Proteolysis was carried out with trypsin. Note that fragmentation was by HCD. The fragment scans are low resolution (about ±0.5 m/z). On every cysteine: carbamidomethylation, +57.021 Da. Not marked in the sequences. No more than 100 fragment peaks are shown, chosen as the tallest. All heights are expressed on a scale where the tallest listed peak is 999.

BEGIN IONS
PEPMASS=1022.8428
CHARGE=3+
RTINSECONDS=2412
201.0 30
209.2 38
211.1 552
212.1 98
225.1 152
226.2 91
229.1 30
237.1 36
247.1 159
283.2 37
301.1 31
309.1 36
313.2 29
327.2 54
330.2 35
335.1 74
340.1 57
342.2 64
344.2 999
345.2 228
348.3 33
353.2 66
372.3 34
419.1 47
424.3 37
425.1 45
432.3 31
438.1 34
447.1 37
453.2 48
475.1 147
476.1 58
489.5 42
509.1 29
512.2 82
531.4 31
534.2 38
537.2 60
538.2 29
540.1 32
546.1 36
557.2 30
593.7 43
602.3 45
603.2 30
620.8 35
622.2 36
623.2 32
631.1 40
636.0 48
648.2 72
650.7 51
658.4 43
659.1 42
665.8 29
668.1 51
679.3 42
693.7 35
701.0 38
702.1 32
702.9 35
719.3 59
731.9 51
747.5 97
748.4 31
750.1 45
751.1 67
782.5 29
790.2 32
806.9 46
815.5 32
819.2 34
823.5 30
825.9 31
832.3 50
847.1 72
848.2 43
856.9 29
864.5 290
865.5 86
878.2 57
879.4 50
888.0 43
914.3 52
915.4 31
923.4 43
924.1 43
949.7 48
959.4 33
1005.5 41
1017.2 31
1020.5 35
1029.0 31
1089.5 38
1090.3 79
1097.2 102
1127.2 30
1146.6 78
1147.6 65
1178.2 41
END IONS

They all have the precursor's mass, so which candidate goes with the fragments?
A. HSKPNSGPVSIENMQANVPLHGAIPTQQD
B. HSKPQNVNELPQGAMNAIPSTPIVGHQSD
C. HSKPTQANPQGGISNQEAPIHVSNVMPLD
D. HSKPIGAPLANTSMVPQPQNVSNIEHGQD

C fits best.

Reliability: confident
Peak identities:
y2: 247.1
y3: 344.2
y4: 475.1
b2: 225.1
b3: 353.2
b6: 679.3
b8: 864.5
b10: 1089.5
b21²⁺: 1097.2
y4+i: 476.1
b8+i: 865.5